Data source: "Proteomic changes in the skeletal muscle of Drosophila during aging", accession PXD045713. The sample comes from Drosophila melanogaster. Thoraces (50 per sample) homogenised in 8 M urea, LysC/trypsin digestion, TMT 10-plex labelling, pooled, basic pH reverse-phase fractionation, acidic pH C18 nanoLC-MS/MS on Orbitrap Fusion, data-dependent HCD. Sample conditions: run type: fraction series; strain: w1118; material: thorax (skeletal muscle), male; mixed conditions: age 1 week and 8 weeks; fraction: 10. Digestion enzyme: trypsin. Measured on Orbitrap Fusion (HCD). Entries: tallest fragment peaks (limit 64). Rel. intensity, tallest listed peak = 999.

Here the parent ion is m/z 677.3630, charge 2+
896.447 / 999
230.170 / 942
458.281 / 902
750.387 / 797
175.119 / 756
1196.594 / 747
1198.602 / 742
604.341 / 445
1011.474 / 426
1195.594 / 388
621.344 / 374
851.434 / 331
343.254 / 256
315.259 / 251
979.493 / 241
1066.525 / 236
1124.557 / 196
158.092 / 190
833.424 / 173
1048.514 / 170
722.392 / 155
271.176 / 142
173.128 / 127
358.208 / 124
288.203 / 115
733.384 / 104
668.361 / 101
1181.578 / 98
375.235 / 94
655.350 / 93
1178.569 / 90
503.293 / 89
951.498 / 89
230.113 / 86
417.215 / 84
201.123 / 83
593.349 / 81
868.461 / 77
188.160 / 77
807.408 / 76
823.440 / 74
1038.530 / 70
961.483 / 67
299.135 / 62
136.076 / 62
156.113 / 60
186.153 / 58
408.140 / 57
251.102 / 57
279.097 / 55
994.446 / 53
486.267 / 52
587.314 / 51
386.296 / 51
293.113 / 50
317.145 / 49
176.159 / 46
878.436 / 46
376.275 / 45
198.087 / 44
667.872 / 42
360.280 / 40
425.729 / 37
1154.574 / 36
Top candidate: [TMT6plex]-LDYETQSLR
Estimated probability: 99%
Modifications: a TMT 6/10/11-plex tag on the N-terminus | Molecular formula: C56[13C]4H97N14[15N]O20 | Share of listed intensity explained: 76% | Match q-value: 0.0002 | Species: Drosophila melanogaster | Precursor neutral mass: 1352.711 Da | Order not shown by the fragments: none
What each peak is: 175.119 = y(1), 288.203 = y(2), 375.235 = y(3), 503.293 = y(4), 604.341 = y(5), 733.384 = y(6), 896.447 = y(7), 1011.474 = y(8), 343.254 = b(1), 458.281 = b(2), 621.344 = b(3), 750.387 = b(4), 851.434 = b(5), 979.493 = b(6), 1066.525 = b(7), 158.092 = y(1)-17, 271.176 = y(2)-17, 358.208 = y(3)-17, 486.267 = y(4)-17, 587.314 = y(5)-17, 878.436 = y(7)-18, 994.446 = y(8)-17, 833.424 = b(5)-18, 961.483 = b(6)-18, 1048.514 = b(7)-18, 315.259 = a(1), 593.349 = a(3), 722.392 = a(4), 823.440 = a(5), 951.498 = a(6), 1038.530 = a(7), 668.361 = prec-18(2+), 173.128 = internal-SL-28, 201.123 = internal-SL, 230.113 = internal-TQ, 251.102 = internal-DY-28, 279.097 = internal-DY, 293.113 = internal-YE, 299.135 = internal-TQS-18, 317.145 = internal-TQS, 408.140 = internal-DYE, 136.076 = immonium Y, 230.170 = tag ion